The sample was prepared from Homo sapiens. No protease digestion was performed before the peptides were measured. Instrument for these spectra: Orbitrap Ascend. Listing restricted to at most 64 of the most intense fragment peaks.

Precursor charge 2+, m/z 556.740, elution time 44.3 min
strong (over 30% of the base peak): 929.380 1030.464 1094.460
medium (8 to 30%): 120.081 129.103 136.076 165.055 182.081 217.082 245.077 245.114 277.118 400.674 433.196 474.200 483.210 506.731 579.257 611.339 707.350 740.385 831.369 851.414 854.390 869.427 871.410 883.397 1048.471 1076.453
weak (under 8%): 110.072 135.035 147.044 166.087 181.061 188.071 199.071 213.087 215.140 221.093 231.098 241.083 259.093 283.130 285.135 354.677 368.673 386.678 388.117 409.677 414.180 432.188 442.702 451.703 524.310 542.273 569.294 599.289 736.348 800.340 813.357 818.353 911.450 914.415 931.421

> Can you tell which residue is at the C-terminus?
F = phenylalanine.

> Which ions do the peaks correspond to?
y1 +F (166.087); y3 +HE (432.188); y4 +F (579.257); y5 +K (707.350); y6 +M(ox) (854.390); b2 +EE (259.093); b6 (818.353); b6^2 (409.677); b7^2 +E (474.200); y2-H2O (277.118); y3-H2O (414.180); y7-H2O^2 (483.210); b2-H2O (241.083); b3-H2O (388.117); b6-H2O (800.340); b6-H2O^2 (400.674); b7-CH4SO (883.397); b7-H2O (929.380); a2 (231.098); int. KFHE (542.273); imm H (110.072); imm F (120.081)

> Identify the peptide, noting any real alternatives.
EEM(ox)KFHEF [near certain]
Further peaks fit a co-eluting peptide: DEEESKLTY/2 at m/z 557.25, with y1 (182.081); b2 (245.077); y2 (283.130); y4 (524.310); y5 (611.339); y6 (740.385); b7 (831.369); y7 (869.427)